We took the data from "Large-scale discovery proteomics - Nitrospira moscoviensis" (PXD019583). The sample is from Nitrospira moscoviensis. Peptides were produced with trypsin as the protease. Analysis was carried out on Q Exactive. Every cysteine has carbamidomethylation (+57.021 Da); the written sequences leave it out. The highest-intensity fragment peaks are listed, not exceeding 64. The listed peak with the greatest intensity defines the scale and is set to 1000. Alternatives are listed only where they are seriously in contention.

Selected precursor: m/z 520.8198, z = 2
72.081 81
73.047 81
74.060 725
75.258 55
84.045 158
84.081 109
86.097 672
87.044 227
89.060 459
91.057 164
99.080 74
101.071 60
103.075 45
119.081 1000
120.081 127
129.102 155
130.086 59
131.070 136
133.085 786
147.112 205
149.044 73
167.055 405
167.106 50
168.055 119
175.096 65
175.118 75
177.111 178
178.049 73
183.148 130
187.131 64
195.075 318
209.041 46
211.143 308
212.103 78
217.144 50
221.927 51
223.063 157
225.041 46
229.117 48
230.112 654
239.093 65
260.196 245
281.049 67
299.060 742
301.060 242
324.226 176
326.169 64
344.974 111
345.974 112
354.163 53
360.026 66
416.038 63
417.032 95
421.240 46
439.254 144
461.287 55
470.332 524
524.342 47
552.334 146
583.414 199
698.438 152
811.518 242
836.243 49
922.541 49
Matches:
1) TQLDLPLLK - near certain
Chemical formula: C48H85N11O14
Mass error: -2.6 ppm
Matched intensity: 39%
Backbone bonds with an ion: 6 of 8
Protein: Ribonuclease D (rnd, A0A0K2GC38)
Organism: Nitrospira moscoviensis
Observed mass: 1039.625 Da
Residues whose order the peaks leave open: T1-Q2, P6-L7
Identified fragments:
mz,ion
74.06,a1
84.05,imm Q-NH3
84.08,imm K-NH3
86.10,imm L/I
101.07,imm Q
129.10,y1-H2O
130.09,y1-NH3
147.11,y1
212.10,b2-H2O
230.11,b2
260.20,y2
324.23,int. LPL
326.17,b3-NH3
439.25,int. LDLP
461.29,y8-H2O(2+)
470.33,y4
583.41,y5
698.44,y6
811.52,y7